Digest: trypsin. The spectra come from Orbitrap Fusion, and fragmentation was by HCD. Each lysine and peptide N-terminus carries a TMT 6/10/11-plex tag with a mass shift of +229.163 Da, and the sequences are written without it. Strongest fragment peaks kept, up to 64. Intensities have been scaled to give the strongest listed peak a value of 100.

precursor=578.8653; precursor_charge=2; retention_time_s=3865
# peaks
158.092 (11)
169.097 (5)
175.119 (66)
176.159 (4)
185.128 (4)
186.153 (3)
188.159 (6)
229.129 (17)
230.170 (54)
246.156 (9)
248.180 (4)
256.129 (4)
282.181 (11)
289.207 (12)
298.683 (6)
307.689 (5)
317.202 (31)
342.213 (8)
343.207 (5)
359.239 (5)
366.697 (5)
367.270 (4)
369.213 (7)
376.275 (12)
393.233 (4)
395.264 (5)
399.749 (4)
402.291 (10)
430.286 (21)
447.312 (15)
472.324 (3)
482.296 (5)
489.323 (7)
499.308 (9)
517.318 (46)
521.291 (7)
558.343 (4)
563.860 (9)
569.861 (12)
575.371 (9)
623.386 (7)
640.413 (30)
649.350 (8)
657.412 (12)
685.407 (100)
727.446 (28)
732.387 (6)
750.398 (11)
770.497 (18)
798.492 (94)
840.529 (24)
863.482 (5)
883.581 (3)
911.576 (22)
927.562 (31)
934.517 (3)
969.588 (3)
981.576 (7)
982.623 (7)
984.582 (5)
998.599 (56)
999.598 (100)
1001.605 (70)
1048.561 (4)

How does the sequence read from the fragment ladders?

The precursor has m/z 578.8653 and charge 2+, which gives a neutral mass of 1155.716 Da.

y ions, from the C-terminus, starting at water plus a proton (19.018):
y1 175.119: +156.101 = R
y2 246.156: +71.037 = A
y3 359.239: +113.083 = L/I
y4 472.324: +113.085 = L/I
y6 640.413: +168.089 = a gap that may be A + P (this step gives no order)
y7 727.446: +87.033 = S
y8 840.529: +113.083 = L/I
Step from the last y ion to MH+: 316.19 = S with the terminal +229.16

The b-ion series, read from the N-terminus, with a start of 1.007 (one proton):
b1 317.202: +316.195 = S with the terminal +229.16
b2 430.286: +113.084 = L/I
b3 517.318: +87.032 = S
b5 685.407: +168.089 = a gap that may be A + P (this step gives no order)
b6 798.492: +113.085 = L/I
b7 911.576: +113.084 = L/I
Gap from the last b ion to MH+ - H2O: 227.14 = a gap that may be A + R, or L/I + N, or Q + V (this step gives no order)

Combined: SLS[gap 168.089]LLAR. These steps give only the mass of each gap. Mass does not tell L from I, so L stands for either.

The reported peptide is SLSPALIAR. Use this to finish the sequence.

168.089 Da is PA, whose residues add up to 168.090.
The whole peptide comes to 1155.718 Da, against 1155.716 measured.

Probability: 0.99
Interpreted peaks: 158.092 y1-NH3, 169.097 internal-PA, 175.119 y1, 185.128 internal-AL, 229.129 y2-NH3, 230.170 intact tag, 246.156 y2, 256.129 internal-SPA, 282.181 internal-PAL, 289.207 a1, 317.202 b1, 342.213 y3-NH3, 359.239 y3, 369.213 internal-LSPA, 395.264 internal-PALI, 402.291 a2, 430.286 b2, 472.324 y4, 489.323 a3, 499.308 b3-H2O, 517.318 b3, 569.861 prec-H2O++, 623.386 y6-NH3, 640.413 y6, 657.412 a5, 685.407 b5, 727.446 y7, 770.497 a6, 798.492 b6, 840.529 y8, 883.581 a7, 911.576 b7